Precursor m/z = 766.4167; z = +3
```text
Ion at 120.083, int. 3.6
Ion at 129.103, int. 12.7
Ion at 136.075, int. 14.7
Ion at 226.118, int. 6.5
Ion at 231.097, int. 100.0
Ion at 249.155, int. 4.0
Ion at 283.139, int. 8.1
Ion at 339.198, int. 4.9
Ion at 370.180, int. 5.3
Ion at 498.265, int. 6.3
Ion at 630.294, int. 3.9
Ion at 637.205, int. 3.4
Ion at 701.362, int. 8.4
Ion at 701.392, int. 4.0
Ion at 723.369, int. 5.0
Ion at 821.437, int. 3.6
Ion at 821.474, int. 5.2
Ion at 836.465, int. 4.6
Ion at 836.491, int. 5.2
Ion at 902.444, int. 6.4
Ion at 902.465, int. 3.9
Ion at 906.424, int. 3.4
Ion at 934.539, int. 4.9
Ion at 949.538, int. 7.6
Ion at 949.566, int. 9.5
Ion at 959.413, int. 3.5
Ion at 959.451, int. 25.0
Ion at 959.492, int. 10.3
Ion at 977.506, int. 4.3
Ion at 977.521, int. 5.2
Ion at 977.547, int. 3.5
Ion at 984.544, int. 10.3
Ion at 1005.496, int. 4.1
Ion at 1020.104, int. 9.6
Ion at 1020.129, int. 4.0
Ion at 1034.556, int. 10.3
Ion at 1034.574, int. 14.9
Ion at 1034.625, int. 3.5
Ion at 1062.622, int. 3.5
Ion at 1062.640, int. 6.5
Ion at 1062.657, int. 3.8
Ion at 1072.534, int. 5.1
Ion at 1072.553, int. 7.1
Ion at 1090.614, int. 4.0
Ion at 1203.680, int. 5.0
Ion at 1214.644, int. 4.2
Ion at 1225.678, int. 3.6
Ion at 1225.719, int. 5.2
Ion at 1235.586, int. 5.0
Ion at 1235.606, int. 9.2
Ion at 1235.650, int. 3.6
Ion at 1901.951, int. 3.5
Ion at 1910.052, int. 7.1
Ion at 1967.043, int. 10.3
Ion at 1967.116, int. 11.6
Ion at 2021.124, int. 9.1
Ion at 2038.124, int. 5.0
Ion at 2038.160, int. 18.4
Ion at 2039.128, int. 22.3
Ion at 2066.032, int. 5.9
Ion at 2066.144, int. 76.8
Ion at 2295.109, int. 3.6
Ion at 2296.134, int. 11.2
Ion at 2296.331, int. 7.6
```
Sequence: KPGQSPQLLIYLGSNRASGVPD (almost certain)
Modifications: none
Precursor error: +4.7 ppm
Cleavages seen: 11 of 21
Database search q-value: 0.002
Protein: Immunoglobulin kappa variable 2D-28 (IGKV2D-28, P01615)
Residues: 64-85
Organism: Homo sapiens
Residues the ladder does not order: K1-S5, P6-Q7, S14-N15, R16-G19, P21-D22
Labelled peaks: {"231.097": "y2", "701.362": "y7", "902.444": "y9", "959.451": "y10", "1072.534": "y11", "1235.606": "y12", "498.265": "b5", "723.369": "b7", "836.465": "b8", "949.538": "b9", "1062.622": "b10", "1225.678": "b11", "984.544": "b19(2+)", "1034.625": "a10", "283.139": "internal-PGQ", "339.198": "internal-PQL", "136.075": "immonium Y"}

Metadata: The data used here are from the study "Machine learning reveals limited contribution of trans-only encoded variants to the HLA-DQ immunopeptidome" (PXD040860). The sample material stems from Homo sapiens. Sample conditions: run type: fraction series; strain: IHW09004; material: HLA-homozygous B lymphoblastoid cells; medium: RPMI with 15% fetal bovine serum and sodium pyruvate; extract: HLA-DQ-bound peptides (SPVL3 antibody affinity eluate); fraction: RP-HPLC fraction 23. Enzyme field: none; sample not digested. Acquisition instrument: TripleTOF 5600.